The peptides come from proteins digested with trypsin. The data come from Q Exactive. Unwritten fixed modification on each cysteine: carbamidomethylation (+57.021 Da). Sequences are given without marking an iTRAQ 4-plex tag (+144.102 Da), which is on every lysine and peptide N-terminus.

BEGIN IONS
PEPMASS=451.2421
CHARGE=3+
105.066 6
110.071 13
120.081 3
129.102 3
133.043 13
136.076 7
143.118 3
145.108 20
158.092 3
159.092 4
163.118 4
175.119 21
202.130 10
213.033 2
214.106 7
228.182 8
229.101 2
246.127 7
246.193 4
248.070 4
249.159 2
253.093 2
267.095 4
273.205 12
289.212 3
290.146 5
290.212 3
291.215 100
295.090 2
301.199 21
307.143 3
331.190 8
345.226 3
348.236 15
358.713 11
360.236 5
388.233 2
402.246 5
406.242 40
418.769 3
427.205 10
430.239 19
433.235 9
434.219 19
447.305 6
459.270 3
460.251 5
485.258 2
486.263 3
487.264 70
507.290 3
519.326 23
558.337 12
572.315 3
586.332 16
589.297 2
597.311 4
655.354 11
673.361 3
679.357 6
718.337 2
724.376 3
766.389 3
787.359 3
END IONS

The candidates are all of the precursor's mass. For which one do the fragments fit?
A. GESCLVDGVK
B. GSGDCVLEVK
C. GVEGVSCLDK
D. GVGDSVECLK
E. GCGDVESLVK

Candidate C, GVEGVSCLDK.

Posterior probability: 99%
Annotated peaks:
ion	m/z
immonium C(cam)	133.043
cleaved tag	145.108
b1	202.130
internal SC	248.070
a2	273.205
y1	291.215
b2	301.199
y2-H2O	388.233
a3	402.246
y2	406.242
b3	430.239
y6^2+	433.235
a4	459.270
b4	487.264
y3	519.326
a5	558.337
b5	586.332
b6-H2O	655.354
b6	673.361
y4	679.357
y5	766.389